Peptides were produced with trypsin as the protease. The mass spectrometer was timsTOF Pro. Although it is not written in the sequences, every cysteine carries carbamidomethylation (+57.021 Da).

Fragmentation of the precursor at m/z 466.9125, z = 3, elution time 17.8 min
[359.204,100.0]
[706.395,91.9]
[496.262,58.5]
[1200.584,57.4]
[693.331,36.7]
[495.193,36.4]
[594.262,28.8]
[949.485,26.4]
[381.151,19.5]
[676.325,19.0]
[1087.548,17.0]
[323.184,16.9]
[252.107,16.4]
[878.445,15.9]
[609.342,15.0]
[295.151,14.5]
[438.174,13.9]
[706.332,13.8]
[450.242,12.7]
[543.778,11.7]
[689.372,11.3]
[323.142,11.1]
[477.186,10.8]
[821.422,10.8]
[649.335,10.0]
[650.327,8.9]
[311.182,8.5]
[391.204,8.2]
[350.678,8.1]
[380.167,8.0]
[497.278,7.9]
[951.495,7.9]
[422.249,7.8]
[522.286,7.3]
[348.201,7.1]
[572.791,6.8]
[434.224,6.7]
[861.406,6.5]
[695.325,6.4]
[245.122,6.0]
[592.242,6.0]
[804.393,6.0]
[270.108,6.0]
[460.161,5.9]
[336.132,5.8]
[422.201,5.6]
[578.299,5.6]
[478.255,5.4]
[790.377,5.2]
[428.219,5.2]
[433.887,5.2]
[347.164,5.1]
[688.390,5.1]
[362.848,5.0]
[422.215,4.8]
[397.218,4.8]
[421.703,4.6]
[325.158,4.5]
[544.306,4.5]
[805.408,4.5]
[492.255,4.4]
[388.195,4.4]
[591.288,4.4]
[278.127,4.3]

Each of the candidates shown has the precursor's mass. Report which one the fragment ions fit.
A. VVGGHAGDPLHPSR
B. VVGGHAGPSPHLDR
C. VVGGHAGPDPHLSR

Candidate A. Ion types: b and y; matched: 15 for A, 8 for B and 10 for C.

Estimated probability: 0.99
Peak identities:
y(2)-17 245.122
int. GGH 252.107
int. GDP 270.108
int. GGHA 323.142
b(8)^2 347.164
int. PLH 348.201
y(3) 359.204
int. HAGD 381.151
a(5) 422.249
y(13)^3 433.887
y(13)^3 iso1 434.224
b(5) 450.242
y(4)-18 478.255
y(4) 496.262
y(10)^2 543.778
b(7) 578.299
y(5) 609.342
y(13)^2 650.327
y(6)-18 688.390
y(6)-17 689.372
b(8) 693.331
y(6) 706.395
b(9) 790.377
y(7)-17 804.393
y(7) 821.422
y(8)-17 861.406
y(8) 878.445
y(9) 949.485
y(12) 1200.584